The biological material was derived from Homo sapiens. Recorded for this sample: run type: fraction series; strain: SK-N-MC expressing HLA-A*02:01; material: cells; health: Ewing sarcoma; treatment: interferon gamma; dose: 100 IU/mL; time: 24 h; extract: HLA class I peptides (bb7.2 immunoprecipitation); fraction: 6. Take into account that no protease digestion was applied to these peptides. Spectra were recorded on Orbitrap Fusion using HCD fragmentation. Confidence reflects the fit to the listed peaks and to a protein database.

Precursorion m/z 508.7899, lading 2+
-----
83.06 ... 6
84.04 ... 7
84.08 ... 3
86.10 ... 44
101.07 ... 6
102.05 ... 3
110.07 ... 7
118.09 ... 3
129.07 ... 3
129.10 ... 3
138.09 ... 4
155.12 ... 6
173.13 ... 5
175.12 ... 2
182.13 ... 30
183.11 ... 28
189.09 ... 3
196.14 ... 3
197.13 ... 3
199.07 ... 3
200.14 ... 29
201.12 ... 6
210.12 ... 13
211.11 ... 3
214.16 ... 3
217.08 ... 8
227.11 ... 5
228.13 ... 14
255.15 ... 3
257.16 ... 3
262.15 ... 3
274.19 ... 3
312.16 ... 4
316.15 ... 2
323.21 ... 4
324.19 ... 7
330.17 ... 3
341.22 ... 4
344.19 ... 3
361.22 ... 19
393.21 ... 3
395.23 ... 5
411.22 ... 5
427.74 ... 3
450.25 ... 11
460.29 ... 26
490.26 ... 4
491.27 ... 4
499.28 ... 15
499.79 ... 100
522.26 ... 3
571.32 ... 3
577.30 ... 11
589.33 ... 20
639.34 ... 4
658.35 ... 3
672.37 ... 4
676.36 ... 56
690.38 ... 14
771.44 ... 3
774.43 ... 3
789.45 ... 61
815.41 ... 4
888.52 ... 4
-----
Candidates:
#1 QVLSEVSRV: very strong
Elemental formula: C43H77N13O15
Calculated monoisotopic mass: 1015.5662 Da
Precursor mass error: -0.9 ppm
Share of listed intensity explained: 78%
Backbone bonds with an ion: 8 of 8
Source protein: EEF1A lysine methyltransferase 4 (EEF1AKMT4, P0DPD7)
Residues: 156-164
Neutral mass: 1015.565 Da
Peak assignments: 118.09 -> y1 +V, 274.19 -> y2 +R, 361.22 -> y3 +S, 460.29 -> y4 +V, 589.33 -> y5 +E, 676.36 -> y6 +S, 789.45 -> y7 +L, 395.23 -> y7 2+, 888.52 -> y8 +V, 228.13 -> b2 +QV, 341.22 -> b3 +L, 450.25 -> b8 2+, 257.16 -> y2-NH3, 344.19 -> y3-NH3, 571.32 -> y5-H2O, 658.35 -> y6-H2O, 771.44 -> y7-H2O, 210.12 -> b2-H2O, 211.11 -> b2-NH3, 323.21 -> b3-H2O, 324.19 -> b3-NH3, 411.22 -> b4-NH3, 639.34 -> b6-NH3, 101.07 -> a1, 200.14 -> a2, 499.79 -> parent-H2O 2+, 173.13 -> int(LS-CO), 183.11 -> int(LS-H2O), 189.09 -> int(SE-CO), 199.07 -> int(SE-H2O), 201.12 -> int(LS), 217.08 -> int(SE), 312.16 -> int(LSE-H2O), 316.15 -> int(SEV), 330.17 -> int(LSE), 84.04 -> immonium E-H2O, 86.10 -> immonium L/I, 102.05 -> immonium E